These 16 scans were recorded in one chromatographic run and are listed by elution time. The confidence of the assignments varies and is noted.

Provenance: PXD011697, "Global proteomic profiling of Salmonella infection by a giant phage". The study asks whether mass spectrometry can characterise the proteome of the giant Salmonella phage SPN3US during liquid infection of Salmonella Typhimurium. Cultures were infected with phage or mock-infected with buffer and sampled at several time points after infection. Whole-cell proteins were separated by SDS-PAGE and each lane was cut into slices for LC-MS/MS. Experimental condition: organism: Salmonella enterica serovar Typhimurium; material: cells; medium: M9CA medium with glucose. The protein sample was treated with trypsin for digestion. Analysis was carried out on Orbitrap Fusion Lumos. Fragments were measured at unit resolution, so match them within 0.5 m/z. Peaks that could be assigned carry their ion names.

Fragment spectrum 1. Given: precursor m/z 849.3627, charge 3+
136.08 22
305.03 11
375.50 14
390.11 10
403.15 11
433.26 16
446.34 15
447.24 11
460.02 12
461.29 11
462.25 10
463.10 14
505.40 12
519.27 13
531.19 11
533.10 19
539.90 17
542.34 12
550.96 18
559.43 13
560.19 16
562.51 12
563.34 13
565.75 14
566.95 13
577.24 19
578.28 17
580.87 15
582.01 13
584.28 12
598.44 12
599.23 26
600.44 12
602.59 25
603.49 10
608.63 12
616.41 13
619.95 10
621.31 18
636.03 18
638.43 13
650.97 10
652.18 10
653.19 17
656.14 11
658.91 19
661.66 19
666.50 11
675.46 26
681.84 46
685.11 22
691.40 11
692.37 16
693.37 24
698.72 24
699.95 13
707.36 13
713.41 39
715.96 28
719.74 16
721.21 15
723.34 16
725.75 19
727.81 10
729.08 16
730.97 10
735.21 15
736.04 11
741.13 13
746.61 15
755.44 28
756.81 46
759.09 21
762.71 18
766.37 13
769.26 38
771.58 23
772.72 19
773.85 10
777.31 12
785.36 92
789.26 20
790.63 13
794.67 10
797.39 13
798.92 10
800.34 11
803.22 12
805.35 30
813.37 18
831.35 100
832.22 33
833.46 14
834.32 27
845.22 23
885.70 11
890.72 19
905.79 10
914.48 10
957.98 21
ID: no confident match
Neutral mass: 2545.066 Da

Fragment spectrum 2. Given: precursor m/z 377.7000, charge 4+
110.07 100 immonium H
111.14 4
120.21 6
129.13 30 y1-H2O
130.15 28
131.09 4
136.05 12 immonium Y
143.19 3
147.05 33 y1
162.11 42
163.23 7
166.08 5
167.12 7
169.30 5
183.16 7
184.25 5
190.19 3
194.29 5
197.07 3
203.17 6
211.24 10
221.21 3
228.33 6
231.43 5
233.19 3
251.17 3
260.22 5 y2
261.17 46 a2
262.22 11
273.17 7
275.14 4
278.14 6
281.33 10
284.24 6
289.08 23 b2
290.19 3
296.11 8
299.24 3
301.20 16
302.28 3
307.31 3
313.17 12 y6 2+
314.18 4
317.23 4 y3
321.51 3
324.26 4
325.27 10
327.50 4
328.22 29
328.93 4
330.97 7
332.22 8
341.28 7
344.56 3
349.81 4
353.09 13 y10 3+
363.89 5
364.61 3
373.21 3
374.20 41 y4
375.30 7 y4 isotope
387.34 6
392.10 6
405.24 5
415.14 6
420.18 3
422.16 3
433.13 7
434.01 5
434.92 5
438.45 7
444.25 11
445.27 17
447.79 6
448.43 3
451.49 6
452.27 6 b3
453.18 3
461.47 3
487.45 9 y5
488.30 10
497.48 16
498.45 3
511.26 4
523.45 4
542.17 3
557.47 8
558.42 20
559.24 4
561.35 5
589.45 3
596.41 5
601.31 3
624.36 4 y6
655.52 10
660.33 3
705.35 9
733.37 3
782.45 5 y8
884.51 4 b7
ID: [+26.0157]-VYYHHTGHIGGIK
P(correct): 0.85
Runners-up: n/a
Precursor error: -1.5 ppm | Neutral mass: 1506.771 Da | Order not fixed by the main ion series: V1-Y2, T6-G7

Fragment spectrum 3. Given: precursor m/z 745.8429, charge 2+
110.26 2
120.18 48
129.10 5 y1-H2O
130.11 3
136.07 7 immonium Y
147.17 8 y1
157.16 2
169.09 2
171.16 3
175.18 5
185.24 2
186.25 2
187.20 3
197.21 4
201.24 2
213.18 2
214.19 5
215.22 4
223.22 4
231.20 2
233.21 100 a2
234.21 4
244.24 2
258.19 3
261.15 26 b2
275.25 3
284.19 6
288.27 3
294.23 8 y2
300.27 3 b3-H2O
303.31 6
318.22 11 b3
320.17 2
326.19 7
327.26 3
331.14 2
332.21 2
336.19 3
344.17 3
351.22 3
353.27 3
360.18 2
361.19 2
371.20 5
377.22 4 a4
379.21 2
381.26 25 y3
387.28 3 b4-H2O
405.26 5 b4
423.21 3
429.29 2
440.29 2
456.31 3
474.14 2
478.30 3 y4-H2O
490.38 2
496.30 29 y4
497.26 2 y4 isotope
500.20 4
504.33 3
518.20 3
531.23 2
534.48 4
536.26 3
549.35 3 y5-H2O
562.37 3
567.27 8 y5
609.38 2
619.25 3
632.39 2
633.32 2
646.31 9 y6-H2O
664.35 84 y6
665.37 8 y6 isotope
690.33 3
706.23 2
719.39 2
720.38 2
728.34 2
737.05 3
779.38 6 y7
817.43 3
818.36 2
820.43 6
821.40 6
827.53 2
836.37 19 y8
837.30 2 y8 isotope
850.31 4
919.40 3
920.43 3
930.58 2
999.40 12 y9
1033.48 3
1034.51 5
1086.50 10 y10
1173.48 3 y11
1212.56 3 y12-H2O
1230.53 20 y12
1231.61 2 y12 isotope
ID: FIGSSYGDPAN[+0.9840]SFK
P(correct): 0.99
Runners-up: n/a
Precursor error: -0.9 ppm | Neutral mass: 1489.671 Da | Order not fixed by the main ion series: F1-I2

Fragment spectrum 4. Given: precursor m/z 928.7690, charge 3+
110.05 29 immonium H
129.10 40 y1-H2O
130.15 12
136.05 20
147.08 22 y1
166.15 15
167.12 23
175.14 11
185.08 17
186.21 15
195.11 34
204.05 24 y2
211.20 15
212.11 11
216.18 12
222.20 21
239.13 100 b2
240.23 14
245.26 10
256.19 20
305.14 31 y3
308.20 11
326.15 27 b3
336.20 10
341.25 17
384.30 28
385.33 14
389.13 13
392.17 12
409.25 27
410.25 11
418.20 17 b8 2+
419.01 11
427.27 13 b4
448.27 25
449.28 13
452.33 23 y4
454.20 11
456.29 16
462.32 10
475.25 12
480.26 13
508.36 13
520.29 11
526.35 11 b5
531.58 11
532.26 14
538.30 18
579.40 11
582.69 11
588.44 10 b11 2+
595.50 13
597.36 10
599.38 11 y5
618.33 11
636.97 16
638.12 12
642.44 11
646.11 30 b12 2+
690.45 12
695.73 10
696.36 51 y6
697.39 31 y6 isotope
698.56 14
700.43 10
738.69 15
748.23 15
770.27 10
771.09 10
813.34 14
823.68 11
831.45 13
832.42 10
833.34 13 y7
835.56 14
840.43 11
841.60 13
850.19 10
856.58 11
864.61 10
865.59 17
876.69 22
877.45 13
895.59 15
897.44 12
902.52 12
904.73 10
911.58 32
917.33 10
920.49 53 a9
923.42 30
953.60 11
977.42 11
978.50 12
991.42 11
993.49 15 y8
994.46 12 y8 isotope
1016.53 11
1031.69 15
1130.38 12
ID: THSTVGHDLNLDVC[+57.0215]GK[+57.0215]C[+57.0215]HPFFTGK
P(correct): 0.70
Runners-up: n/a
Neutral mass: 2783.285 Da

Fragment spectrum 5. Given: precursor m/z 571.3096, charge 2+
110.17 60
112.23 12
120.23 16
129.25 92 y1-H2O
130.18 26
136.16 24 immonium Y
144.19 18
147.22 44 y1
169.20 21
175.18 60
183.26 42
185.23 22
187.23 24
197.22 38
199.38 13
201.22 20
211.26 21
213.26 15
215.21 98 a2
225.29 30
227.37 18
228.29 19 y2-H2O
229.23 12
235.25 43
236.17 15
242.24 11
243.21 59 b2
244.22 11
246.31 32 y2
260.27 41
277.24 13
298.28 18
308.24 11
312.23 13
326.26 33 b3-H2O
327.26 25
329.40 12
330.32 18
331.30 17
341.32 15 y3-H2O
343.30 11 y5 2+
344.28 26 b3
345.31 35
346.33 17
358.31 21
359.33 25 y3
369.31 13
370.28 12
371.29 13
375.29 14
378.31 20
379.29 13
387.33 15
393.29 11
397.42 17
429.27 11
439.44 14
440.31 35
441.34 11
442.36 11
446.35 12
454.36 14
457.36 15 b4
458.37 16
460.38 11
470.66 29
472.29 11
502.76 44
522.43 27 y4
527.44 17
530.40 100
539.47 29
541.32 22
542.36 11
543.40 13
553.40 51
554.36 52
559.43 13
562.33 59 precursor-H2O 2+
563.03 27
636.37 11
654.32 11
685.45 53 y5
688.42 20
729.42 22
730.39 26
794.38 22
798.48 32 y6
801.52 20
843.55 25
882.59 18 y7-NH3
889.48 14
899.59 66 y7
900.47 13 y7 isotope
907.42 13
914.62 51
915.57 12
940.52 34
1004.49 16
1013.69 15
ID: [+42.0106]-AETLYYIVK
P(correct): 0.80
Runners-up: n/a
Neutral mass: 1140.605 Da

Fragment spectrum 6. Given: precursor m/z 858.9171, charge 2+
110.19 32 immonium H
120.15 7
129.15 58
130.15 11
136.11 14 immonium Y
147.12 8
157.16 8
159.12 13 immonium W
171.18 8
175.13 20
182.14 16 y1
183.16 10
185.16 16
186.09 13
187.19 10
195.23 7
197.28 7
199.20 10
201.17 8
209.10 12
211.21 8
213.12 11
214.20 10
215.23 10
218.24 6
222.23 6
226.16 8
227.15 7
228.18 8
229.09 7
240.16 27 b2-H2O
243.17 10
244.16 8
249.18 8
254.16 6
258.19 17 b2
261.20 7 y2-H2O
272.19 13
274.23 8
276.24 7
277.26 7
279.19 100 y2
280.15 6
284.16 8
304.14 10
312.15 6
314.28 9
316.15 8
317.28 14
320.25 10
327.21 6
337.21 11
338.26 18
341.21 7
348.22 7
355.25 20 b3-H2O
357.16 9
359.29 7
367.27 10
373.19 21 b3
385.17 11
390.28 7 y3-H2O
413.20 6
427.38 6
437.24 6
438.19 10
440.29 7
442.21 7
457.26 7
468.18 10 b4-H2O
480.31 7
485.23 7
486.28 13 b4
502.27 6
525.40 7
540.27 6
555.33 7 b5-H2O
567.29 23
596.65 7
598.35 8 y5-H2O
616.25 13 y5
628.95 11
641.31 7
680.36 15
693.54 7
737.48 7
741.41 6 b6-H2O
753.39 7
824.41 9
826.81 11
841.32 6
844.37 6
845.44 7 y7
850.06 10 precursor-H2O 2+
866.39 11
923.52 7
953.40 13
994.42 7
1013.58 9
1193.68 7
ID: EKDLSWITQHAEPY
P(correct): 0.99
Runners-up: n/a
Precursor error: +2.4 ppm | Neutral mass: 1715.820 Da | Order not fixed by the main ion series: E1-K2, S5-I7, T8-Q9, H10-E12

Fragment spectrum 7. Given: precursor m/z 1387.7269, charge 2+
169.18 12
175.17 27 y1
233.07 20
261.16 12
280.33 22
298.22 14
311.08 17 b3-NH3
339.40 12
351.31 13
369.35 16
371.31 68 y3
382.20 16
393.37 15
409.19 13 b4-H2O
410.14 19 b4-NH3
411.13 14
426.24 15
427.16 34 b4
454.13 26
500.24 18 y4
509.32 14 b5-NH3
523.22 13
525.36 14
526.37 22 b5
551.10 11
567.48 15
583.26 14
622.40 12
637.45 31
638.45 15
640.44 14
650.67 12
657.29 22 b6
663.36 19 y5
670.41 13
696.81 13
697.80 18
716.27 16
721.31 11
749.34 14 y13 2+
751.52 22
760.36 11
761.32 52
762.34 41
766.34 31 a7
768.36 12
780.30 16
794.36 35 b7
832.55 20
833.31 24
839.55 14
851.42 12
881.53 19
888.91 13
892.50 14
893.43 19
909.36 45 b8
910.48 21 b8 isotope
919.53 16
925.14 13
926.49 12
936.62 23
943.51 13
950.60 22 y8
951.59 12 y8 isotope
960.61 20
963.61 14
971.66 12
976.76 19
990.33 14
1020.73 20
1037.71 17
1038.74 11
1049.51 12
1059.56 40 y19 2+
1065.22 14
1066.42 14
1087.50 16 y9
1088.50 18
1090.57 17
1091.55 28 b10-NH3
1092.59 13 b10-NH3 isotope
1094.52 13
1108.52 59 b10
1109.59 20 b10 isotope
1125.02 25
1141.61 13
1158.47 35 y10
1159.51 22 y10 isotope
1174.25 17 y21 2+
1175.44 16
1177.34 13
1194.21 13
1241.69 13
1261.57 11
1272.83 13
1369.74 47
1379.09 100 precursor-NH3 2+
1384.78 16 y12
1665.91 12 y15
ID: QAQVVMHDQAPALIIAHSTVYEPVR selected as M+1
P(correct): 0.99
Runners-up: n/a
Neutral mass: 2773.439 Da (M+1 peak) | Order not fixed by the main ion series: Q1-V4, Q9-A10, P11-A12, S18-V20, P23-V24

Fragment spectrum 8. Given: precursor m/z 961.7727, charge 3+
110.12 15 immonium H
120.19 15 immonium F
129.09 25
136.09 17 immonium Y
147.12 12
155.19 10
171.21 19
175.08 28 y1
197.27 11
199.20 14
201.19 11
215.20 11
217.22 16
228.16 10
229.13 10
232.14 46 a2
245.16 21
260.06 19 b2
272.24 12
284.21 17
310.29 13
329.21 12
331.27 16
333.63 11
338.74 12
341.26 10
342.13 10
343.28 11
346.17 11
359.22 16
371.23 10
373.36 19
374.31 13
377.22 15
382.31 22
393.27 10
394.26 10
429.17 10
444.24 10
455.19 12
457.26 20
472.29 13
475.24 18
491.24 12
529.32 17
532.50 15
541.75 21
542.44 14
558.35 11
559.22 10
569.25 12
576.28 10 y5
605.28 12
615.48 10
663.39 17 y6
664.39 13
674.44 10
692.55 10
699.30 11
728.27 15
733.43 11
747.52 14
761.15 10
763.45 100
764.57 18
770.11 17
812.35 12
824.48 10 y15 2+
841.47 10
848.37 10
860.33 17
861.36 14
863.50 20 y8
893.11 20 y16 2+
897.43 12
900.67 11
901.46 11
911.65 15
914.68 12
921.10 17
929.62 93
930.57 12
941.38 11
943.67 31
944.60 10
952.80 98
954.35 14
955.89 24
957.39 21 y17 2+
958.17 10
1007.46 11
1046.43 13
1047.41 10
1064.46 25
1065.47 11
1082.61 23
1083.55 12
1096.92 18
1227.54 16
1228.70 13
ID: C[+57.0215]VASC[+57.0215]IYDEHREPFAALSISGPC[+57.0215]SR selected as M+1
P(correct): 0.98
Runners-up: n/a
Neutral mass: 2882.296 Da (M+1 peak) | Order not fixed by the main ion series: C1-V2, A3-D8, R11-L17, S18-I19, G21-S24

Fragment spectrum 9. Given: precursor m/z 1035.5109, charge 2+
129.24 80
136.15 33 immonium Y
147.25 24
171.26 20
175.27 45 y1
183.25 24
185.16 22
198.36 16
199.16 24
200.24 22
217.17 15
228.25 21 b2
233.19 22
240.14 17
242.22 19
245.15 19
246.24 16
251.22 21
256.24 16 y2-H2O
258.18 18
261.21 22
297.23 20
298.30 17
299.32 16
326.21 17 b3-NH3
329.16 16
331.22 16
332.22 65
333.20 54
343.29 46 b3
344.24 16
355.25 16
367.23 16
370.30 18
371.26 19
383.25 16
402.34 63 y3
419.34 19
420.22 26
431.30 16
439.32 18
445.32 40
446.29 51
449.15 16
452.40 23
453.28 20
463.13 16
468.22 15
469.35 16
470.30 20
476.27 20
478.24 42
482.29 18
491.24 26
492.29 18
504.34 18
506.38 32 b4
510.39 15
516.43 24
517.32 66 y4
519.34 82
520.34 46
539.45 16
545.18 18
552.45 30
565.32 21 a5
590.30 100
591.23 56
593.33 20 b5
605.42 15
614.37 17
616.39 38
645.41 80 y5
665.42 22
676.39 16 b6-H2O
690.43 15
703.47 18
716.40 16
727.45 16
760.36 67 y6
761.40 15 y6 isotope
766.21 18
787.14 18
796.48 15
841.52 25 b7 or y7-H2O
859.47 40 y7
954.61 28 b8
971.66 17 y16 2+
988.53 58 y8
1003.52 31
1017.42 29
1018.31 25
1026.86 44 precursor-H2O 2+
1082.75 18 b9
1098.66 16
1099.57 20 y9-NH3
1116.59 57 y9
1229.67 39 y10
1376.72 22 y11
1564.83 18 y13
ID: KVDYSTFLQEVN[+0.9840]QDQVR
P(correct): 0.90
Runners-up: KVDYSTFLQEVNQ[+0.9840]DQVR 0.10
The doubt is over which residue is modified.
Precursor error: +0.3 ppm | Neutral mass: 2069.007 Da | Order not fixed by the main ion series: Q15-V16

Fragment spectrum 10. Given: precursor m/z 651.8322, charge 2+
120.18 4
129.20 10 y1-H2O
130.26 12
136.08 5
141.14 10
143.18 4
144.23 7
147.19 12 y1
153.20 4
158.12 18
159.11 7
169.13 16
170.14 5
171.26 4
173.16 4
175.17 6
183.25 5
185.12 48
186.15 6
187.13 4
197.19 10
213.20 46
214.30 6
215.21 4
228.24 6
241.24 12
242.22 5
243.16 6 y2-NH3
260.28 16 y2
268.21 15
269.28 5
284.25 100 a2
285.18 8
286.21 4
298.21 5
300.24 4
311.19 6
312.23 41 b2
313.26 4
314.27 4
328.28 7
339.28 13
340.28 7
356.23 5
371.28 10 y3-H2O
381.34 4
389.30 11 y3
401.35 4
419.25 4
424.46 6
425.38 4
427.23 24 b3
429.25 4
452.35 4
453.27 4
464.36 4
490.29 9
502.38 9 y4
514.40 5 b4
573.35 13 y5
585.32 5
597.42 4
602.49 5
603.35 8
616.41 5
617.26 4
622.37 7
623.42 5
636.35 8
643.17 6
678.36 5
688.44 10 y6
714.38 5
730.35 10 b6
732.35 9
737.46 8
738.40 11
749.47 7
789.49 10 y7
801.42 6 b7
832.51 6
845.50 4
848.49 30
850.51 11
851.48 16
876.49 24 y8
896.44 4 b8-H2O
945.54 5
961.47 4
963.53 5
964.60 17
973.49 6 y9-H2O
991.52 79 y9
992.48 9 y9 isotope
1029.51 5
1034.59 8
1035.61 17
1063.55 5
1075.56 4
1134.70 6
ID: [+26.0157]-VWDSTDALELK
P(correct): 0.80
Runners-up: n/a
Neutral mass: 1301.650 Da

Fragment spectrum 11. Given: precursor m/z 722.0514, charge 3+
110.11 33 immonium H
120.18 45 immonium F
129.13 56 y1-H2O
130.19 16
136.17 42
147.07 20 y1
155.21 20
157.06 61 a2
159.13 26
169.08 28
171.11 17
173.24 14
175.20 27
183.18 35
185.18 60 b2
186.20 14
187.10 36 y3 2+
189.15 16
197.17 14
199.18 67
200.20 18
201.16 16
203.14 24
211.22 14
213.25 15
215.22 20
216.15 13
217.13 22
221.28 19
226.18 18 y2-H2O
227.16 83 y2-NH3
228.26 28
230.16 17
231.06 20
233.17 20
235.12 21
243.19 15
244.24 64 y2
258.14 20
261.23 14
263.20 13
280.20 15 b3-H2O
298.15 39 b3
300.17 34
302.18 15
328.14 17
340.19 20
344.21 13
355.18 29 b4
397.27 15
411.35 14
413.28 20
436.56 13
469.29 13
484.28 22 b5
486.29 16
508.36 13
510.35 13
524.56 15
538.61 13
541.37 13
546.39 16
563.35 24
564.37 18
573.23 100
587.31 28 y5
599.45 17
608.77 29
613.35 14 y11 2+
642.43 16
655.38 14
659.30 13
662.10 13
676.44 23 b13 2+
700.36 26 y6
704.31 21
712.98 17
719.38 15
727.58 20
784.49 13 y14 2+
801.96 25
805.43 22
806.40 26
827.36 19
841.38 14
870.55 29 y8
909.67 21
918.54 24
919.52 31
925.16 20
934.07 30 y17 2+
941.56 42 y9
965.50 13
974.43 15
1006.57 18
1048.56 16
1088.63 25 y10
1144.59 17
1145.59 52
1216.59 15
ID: SPIGELIN[+0.9840]NHFAGLISQQPK
P(correct): 0.55
Runners-up: SPIGELINN[+0.9840]HFAGLISQQPK 0.45
The doubt is over which residue is modified.
Neutral mass: 2163.132 Da

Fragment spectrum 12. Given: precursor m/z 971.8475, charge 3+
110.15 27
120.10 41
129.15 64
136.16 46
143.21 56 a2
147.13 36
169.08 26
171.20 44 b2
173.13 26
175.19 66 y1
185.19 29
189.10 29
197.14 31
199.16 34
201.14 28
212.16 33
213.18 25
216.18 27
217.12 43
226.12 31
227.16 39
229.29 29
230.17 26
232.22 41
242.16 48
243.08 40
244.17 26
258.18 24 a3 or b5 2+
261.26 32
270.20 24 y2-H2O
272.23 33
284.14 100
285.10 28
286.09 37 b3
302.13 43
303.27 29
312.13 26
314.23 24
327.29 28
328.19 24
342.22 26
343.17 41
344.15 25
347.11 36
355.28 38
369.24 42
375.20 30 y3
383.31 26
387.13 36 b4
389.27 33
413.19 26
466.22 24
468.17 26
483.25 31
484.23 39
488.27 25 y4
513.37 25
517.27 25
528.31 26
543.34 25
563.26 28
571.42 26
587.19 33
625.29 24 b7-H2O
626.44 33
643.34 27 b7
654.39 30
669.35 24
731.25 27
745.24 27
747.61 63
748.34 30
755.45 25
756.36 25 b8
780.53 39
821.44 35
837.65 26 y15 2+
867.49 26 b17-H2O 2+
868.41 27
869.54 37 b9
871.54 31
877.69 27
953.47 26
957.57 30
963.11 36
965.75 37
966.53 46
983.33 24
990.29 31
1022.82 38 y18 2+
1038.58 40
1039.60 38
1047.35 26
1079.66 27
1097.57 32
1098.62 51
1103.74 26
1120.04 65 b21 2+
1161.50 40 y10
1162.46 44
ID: GIDTQGALLLEQDGVIKPWM[+15.9949]GGEISLR selected as M+1
P(correct): 0.95
Runners-up: n/a
Neutral mass: 2912.521 Da (M+1 peak) | Order not fixed by the main ion series: G1-I2, Q5-A7, L10-Q12, D13-K17, P18-G21, G22-E23, S25-L26

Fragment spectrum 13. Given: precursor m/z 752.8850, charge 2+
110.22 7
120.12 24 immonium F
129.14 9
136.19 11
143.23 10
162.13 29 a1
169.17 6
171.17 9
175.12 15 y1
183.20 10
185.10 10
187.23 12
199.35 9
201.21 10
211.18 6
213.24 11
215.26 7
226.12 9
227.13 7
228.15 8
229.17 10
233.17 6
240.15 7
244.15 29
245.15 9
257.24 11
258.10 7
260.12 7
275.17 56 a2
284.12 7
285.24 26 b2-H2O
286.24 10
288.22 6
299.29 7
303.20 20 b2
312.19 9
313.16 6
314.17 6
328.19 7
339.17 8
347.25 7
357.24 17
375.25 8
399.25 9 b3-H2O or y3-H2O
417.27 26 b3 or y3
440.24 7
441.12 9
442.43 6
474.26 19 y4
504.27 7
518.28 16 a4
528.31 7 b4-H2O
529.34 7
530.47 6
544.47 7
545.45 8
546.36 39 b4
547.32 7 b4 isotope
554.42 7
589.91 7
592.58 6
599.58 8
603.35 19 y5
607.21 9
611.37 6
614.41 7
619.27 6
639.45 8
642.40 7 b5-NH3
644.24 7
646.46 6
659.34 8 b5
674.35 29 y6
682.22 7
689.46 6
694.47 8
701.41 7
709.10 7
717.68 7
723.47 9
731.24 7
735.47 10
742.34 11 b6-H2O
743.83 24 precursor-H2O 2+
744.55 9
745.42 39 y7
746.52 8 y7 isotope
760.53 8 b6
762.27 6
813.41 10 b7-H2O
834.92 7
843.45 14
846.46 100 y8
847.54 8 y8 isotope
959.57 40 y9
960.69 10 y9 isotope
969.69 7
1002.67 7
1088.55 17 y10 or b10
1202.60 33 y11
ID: [+42.0106]-FLNELTAAEGLER
P(correct): 0.65
Runners-up: n/a
Neutral mass: 1503.755 Da

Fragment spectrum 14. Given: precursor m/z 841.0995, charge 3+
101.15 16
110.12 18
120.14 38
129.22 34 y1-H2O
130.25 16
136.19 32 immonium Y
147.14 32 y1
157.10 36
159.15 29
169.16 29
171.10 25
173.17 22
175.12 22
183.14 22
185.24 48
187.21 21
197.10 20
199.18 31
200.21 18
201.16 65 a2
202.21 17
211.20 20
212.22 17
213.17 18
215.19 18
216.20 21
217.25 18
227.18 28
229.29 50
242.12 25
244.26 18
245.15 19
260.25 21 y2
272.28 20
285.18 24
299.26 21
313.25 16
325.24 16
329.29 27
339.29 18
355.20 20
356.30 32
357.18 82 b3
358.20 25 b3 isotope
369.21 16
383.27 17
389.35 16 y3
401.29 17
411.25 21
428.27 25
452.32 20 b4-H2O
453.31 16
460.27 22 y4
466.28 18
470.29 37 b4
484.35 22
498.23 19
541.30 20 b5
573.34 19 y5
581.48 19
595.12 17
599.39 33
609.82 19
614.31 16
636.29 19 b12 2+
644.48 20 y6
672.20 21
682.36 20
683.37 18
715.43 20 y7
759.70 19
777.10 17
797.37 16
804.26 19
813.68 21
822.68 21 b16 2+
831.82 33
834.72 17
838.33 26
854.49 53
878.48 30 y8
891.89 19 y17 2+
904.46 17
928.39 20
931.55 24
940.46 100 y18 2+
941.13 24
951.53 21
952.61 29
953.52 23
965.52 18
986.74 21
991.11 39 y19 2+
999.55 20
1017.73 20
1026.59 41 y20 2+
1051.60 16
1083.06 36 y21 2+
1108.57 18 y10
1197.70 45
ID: DIQLATPPQVGEAATEYAALAELK and a sodium ion in place of a proton (+21.982 Da), position not fixed by the fragments
P(correct): 0.90
Runners-up: n/a
Neutral mass: 2520.277 Da

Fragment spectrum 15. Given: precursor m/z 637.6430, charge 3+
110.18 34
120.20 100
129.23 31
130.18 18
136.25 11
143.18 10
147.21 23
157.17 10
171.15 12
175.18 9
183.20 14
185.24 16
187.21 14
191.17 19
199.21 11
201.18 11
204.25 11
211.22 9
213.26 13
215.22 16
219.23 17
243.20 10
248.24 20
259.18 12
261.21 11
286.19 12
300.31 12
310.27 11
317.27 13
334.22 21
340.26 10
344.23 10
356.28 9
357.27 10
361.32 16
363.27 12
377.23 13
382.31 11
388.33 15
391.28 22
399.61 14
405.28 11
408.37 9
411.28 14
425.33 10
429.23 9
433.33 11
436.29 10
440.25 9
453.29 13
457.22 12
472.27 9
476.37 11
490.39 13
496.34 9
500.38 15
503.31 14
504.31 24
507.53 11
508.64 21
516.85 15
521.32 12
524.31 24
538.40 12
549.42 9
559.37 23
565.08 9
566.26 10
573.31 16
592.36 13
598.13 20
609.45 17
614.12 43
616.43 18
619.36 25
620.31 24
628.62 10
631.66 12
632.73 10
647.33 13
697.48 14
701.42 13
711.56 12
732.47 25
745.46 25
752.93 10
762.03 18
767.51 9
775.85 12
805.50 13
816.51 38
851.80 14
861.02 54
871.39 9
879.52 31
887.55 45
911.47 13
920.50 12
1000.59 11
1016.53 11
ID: unidentified
Neutral mass: 1909.907 Da

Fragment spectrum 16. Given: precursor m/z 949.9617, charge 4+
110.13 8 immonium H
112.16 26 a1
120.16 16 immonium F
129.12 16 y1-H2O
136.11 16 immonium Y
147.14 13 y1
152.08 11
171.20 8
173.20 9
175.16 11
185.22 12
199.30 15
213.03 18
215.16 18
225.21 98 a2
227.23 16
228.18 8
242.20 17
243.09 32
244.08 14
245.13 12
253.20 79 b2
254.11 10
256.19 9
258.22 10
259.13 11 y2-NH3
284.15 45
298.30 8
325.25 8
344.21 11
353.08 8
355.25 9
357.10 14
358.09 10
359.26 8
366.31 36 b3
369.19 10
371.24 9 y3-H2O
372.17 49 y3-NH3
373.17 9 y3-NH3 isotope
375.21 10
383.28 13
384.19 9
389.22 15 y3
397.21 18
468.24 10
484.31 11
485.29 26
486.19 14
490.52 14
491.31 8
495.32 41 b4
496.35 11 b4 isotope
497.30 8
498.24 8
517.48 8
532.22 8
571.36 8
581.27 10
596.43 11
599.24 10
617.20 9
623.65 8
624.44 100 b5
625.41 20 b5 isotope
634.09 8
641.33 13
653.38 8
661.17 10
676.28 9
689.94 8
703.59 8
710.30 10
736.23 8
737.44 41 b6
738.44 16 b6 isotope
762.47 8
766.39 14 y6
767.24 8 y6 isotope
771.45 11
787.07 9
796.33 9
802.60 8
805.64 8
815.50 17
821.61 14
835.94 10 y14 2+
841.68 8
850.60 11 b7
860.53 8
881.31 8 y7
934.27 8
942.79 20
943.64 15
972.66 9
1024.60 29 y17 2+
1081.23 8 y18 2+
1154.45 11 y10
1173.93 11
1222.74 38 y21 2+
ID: [+26.0157]-LIIEELLEDGSDPDALYTIEHHLSADDFETLEK
P(correct): 0.90
Runners-up: n/a
Precursor error: -2.0 ppm | Neutral mass: 3795.818 Da | Order not fixed by the main ion series: L1-I2, E8-D12, P13-A15, Y17-I19, E20-L23, S24-D26, F28-T30, L31-E32